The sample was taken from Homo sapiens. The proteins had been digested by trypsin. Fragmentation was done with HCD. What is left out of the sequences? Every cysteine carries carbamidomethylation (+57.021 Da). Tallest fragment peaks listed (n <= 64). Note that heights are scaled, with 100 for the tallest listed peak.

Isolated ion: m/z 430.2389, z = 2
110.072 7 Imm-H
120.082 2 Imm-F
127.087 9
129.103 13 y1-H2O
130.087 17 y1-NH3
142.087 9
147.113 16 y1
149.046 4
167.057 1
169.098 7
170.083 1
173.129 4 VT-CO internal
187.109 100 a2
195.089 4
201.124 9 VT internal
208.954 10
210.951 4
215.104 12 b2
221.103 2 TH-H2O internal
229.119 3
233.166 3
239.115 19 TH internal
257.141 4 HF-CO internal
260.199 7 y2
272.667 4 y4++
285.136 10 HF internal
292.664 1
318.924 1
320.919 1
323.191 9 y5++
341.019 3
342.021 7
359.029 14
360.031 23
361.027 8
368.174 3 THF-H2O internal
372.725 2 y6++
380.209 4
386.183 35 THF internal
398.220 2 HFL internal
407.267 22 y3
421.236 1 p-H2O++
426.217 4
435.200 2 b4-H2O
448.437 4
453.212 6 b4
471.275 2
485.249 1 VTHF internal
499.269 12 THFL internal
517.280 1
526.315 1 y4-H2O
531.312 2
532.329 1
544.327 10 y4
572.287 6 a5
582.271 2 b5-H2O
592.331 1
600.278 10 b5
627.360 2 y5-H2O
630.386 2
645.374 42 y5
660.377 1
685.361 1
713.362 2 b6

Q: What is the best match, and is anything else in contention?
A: DVTHFLK, probability 99%

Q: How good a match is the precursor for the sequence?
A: m/z calculated: 430.2373. Resulting error: +3.8 ppm.